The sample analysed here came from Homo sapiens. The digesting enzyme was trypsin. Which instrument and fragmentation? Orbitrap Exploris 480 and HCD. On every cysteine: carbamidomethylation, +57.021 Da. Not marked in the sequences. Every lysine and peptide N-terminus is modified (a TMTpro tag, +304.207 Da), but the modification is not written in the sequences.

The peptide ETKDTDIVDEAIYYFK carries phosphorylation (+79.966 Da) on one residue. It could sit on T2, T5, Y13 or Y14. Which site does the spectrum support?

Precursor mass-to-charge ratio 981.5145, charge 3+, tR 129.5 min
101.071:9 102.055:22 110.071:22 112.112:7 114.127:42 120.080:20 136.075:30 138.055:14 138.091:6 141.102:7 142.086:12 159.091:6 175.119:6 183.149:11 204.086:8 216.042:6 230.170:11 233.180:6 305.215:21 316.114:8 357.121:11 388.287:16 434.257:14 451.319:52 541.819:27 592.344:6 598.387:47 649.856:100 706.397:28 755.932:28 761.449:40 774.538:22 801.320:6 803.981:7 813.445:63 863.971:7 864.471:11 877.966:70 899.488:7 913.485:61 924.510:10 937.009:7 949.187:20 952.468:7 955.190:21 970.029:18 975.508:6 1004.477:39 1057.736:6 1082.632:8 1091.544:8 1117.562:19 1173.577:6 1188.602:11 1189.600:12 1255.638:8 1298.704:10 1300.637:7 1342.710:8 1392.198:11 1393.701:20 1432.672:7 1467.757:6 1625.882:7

Y13 bears the modification, and the peptide is ETKDTDIVDEAIY[Phospho]YFK. y3 at 761.449 and b13^2 at 1091.544 will fit Y13 but will not fit Y14. Judged by b6^2 at 649.856, b9^2 at 813.445 and b10^2 at 877.966, the fit is to Y13 and not to T5. Localization to Y13 is in line with b6^2 at 649.856, b9^2 at 813.445 and b10^2 at 877.966; localization to T2 is not.

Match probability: 99%
Interpreted peaks:
b6^2: 649.86
b10^2: 877.97
b9^2: 813.45
b11^2: 913.49
y1: 451.32
y2: 598.39
y3: 761.45
y4: 1004.48
immonium Y: 136.08
b8^2: 755.93
b7^2: 706.40
b4^2: 541.82
immonium E: 102.06
cleaved tag: 305.22
immonium F: 120.08
y5: 1117.56
b12^2: 970.03
b1: 434.26
y6 iso1: 1189.60
y6: 1188.60
internal IY[Phospho]: 357.12
b6: 1298.70
b4: 1082.63
internal DEA: 316.11
b13^2: 1091.54
b9: 1625.88
y8: 1432.67
immonium Y(ph): 216.04
b5^2: 592.34
prec-H2O^3: 975.51